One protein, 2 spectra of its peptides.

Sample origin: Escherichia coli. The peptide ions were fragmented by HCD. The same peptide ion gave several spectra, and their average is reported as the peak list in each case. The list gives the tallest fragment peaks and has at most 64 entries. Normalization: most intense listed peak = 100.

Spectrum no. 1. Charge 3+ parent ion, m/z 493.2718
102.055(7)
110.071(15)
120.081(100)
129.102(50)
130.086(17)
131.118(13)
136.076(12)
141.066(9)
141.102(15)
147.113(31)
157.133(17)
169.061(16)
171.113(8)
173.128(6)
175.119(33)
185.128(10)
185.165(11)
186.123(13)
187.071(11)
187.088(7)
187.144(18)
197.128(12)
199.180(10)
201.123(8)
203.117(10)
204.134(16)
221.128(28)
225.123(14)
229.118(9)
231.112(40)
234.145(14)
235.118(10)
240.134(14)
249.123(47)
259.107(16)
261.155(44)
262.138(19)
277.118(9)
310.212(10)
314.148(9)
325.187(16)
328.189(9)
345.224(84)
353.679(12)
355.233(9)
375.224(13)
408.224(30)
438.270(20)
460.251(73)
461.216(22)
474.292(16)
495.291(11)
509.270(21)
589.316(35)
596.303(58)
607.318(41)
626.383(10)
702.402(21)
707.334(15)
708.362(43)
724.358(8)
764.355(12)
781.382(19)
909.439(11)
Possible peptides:
1) IQLTIGAGQSTFGGK [99%]
What each peak is:
F immonium	120.081
y1-H2O	129.102
y1-NH3	130.086
y1	147.113
y2-H2O	186.123
y2	204.134
b2-NH3	225.123
y3	261.155
GAGQ internal	314.148
y7-H2O^2+	353.679
b3	355.233
y4	408.224
b4-H2O	438.270
y5	509.270
y6	596.303
b6	626.383
y7-NH3	707.334
y7	724.358
y8-NH3	764.355
y8	781.382
y10	909.439

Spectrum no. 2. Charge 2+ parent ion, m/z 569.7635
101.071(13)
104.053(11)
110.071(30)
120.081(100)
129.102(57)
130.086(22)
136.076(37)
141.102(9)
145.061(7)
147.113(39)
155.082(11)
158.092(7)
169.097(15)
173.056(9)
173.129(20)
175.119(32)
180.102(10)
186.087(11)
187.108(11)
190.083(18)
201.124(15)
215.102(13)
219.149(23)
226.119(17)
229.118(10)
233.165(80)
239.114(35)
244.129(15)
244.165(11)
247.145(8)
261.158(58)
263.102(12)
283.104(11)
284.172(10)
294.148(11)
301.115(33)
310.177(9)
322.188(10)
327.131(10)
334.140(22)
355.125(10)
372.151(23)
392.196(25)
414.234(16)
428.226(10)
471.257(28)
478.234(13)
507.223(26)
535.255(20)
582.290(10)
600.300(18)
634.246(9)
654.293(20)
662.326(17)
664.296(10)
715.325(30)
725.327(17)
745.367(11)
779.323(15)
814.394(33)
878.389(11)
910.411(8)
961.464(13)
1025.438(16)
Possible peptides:
1) IN(+0.98)GQAFDMNK [99%]
What each peak is:
Q immonium	101.071
M immonium	104.053
F immonium	120.081
y1-H2O	129.102
y1-NH3	130.086
y1	147.113
a2	201.124
b2	229.118
y2-NH3	244.129
y2	261.158
N(+0.98)GQ internal	301.115
AFD internal	334.140
N(+0.98)GQA internal	372.151
y3	392.196
y4	507.223
y5	654.293
y6	725.327
y8	910.411
y9	1025.438

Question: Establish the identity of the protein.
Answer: Multicopper oxidase CueO (cueO, P36649).

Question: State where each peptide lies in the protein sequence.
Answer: IQLTIGAGQSTFGGK (48-62), INGQAFDMNK (410-419).

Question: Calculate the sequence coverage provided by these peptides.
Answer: 25 of the 516 residues, or 5%.